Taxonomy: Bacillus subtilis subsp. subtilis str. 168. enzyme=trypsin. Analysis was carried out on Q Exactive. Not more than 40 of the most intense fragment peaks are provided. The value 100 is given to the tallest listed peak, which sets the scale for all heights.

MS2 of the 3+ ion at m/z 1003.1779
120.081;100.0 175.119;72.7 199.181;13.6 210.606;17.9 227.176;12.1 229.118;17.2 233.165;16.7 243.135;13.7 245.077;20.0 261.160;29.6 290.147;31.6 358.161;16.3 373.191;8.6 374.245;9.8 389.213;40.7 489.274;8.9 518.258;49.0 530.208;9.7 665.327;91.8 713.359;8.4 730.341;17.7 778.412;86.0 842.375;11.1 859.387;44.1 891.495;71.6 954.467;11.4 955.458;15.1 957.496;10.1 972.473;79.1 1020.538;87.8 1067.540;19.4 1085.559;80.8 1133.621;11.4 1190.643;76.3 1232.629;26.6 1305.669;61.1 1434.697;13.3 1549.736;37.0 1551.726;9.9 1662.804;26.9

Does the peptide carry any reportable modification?
No, there is none to report.

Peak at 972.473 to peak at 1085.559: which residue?
Gap: 113.086 | Match: leucine or isoleucine (L/I) | Residue mass: 113.084

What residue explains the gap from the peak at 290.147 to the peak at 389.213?
Difference 99.066, in line with valine (V) (residue mass 99.068).

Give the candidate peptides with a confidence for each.
QMLDELELIFLLDEDGLEIIFEVDR (almost certain)

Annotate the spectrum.
120.081 -> immonium F, 175.119 -> y1, 199.181 -> LI-CO internal, 227.176 -> LI internal, 229.118 -> LD internal, 233.165 -> IF-CO internal, 243.135 -> EL internal, 245.077 -> DE internal, 261.160 -> IF internal, 290.147 -> y2, 358.161 -> LDE internal, 373.191 -> b3, 374.245 -> LIF internal, 389.213 -> y3, 489.274 -> FLLD internal, 518.258 -> y4, 665.327 -> y5, 730.341 -> b6, 778.412 -> y6, 859.387 -> b7, 891.495 -> y7, 954.467 -> b8-H2O, 972.473 -> b8, 1020.538 -> y8, 1067.540 -> b9-H2O, 1085.559 -> b9, 1133.621 -> y9, 1190.643 -> y10, 1232.629 -> b10, 1305.669 -> y11, 1549.736 -> y13

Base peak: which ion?
Identity of m/z 120.081: immonium F - the immonium ion of phenylalanine.

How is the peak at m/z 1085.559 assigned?
m/z 1085.559 is b9: the first 9 residues (QMLDELELI), charge 1+.

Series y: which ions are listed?
y1, y2, y3, y4, y5, y6, y7, y8, y9, y10, y11 and y13.

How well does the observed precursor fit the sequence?
Calc. m/z 1003.1789, error -1.0 ppm.